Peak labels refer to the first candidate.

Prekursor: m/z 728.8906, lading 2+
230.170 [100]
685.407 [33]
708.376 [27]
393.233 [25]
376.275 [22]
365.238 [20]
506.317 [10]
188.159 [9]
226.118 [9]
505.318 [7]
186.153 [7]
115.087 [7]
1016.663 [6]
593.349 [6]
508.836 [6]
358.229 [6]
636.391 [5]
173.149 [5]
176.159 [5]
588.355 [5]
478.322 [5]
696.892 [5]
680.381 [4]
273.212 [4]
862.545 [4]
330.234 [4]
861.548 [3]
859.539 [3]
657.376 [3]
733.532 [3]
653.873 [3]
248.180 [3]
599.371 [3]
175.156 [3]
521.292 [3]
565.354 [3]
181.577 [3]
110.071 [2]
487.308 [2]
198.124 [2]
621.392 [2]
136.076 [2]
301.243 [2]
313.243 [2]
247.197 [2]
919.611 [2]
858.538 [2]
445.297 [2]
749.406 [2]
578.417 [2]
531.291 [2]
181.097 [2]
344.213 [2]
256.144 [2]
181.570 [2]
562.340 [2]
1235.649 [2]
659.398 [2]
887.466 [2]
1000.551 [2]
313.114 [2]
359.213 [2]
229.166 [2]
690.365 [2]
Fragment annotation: {"376.275": "y1 +K[+229.1629]", "505.318": "y2 +E", "749.406": "y4 +PM[+15.9949]", "393.233": "b1 +[+229.1629]-Y", "506.317": "b2 +L", "593.349": "b3 +S", "708.376": "b4 +D", "487.308": "y2-H2O", "588.355": "y3-CH4SO", "685.407": "y4-CH4SO", "887.466": "y6-CH4SO", "1000.551": "y7-CH4SO", "690.365": "b4-H2O", "365.238": "a1", "478.322": "a2", "565.354": "a3", "680.381": "a4", "696.892": "parent-CH4SO 2+", "136.076": "imm. Y", "230.170": "cleaved tag"}
First choice: [+229.1629]-YLSDPM[+15.9949]EK[+229.1629], 99%
Formula: C59[13C]8H107N11[15N]2O20S; Precursor error: -1.3 ppm; Intensity explained: 66%; Stretches of unproven order: P5-M6

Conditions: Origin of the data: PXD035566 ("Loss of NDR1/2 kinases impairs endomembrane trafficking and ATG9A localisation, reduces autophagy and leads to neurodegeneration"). The sample material stems from Mus musculus. Experimental condition: strain: C57BL/6J background; material: hippocampus; time: postnatal day 20; extract: total proteome (phospho-enrichment flow-through), high-pH reversed-phase fraction; tmt mix: 5 control and 5 Ndr1/2 double knockout hippocampi; fraction: high-pH fraction 4. The sample was digested using trypsin. For these measurements the instrument was Orbitrap Eclipse and fragmentation was done by HCD.